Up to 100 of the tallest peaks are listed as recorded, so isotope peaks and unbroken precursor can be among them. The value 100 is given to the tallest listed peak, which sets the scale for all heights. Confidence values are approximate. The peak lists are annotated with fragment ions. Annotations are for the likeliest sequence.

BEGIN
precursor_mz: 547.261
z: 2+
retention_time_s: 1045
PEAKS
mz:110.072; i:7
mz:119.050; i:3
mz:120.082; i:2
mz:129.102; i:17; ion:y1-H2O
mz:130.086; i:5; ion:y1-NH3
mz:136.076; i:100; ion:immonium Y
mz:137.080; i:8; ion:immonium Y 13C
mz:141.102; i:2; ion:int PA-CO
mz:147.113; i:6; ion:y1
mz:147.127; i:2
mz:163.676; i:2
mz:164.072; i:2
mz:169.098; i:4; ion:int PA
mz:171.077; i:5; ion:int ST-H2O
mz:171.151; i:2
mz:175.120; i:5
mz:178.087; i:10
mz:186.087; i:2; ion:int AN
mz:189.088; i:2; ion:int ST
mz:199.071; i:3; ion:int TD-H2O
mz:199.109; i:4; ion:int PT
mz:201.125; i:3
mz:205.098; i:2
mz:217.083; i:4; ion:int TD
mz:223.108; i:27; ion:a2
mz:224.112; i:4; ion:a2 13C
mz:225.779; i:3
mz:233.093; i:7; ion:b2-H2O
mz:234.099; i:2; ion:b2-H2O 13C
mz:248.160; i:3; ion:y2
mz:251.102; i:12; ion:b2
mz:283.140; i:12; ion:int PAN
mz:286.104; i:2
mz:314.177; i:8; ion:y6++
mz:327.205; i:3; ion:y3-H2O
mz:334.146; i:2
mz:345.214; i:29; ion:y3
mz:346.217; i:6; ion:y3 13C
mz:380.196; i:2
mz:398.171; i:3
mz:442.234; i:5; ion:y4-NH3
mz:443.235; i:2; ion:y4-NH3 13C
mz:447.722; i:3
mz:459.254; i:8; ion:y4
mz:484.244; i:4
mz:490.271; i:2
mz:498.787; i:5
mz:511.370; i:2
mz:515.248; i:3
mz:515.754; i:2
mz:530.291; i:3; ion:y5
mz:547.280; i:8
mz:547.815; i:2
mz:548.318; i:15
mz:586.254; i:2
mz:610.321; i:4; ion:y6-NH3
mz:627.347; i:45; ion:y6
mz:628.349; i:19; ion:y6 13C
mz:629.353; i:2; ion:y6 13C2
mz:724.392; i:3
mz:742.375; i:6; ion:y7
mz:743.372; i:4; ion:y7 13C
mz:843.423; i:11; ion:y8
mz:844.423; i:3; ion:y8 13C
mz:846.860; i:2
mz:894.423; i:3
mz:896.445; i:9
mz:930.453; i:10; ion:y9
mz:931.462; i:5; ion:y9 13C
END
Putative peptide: YSTDPANPTK [99%]
Mods: none
Elemental formula: C47H72N12O18
Calculated mass: 1092.5088 Da

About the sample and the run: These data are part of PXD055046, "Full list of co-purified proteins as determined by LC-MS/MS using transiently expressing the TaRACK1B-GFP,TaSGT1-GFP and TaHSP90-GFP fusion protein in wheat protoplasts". Sample from Triticum aestivum. Sample details: material: protoplasts; genotype: transient expression of TaSGT1-GFP; treatment: bait TaSGT1-GFP; time: 16 h after transfection; extract: immunoprecipitation eluate. Proteolytic enzyme: trypsin. Frag. method: HCD.